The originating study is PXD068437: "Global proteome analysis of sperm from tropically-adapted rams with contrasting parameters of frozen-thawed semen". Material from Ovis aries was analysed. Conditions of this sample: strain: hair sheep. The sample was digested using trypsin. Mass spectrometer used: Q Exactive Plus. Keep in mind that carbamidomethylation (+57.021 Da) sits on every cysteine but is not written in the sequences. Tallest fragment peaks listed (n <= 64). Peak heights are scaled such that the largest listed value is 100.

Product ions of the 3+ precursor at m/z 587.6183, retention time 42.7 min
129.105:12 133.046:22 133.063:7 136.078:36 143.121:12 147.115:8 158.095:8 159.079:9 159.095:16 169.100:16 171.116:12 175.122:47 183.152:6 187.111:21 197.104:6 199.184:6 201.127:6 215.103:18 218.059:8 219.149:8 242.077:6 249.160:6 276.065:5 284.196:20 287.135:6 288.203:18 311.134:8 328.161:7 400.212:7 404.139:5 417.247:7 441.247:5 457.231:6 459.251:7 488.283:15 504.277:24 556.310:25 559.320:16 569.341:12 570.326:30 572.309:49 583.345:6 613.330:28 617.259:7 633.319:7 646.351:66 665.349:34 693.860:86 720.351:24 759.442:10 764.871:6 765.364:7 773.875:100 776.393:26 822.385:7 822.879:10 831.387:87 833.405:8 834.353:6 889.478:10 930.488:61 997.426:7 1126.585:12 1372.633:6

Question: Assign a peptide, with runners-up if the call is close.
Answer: VDCGWGRPISESLER 99%

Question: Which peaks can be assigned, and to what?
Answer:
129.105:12[?] 133.046:22[?] 133.063:7[?] 136.078:36[?] 143.121:12[?] 147.115:8[?] 158.095:8[?] 159.079:9[?] 159.095:16[?] 169.100:16[?] 171.116:12[?] 175.122:47[?] 183.152:6[?] 187.111:21[?] 197.104:6[?] 199.184:6[?] 201.127:6[?] 215.103:18[b2] 218.059:8[internal CG] 219.149:8[?] 242.077:6[?] 249.160:6[?] 276.065:5[internal DC] 284.196:20[?] 287.135:6[y2-NH3] 288.203:18[?] 311.134:8[?] 328.161:7[?] 400.212:7[?] 404.139:5[internal CGW] 417.247:7[y3] 441.247:5[?] 457.231:6[y8-NH3 2+] 459.251:7[?] 488.283:15[?] 504.277:24[y4] 556.310:25[?] 559.320:16[?] 569.341:12[?] 570.326:30[?] 572.309:49[y10 2+] 583.345:6[?] 613.330:28[?] 617.259:7[?] 633.319:7[y5] 646.351:66[?] 665.349:34[y11 2+] 693.860:86[y12 2+] 720.351:24[y6] 759.442:10[?] 764.871:6[y13-H2O 2+] 765.364:7[y13-NH3 2+] 773.875:100[y13 2+] 776.393:26[?] 822.385:7[y14-H2O 2+] 822.879:10[y14-NH3 2+] 831.387:87[y14 2+] 833.405:8[?] 834.353:6[?] 889.478:10[?] 930.488:61[y8] 997.426:7[?] 1126.585:12[y10-NH3] 1372.633:6[?]

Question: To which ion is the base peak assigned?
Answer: m/z 773.875, ion y13 2+, the last 13 residues (CGWGRPISESLER), charge 2+.

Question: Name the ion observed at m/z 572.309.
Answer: mz=572.309; ion=y10 2+; description=the last 10 residues (GRPISESLER), charge 2+

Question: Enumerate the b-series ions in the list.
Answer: b2.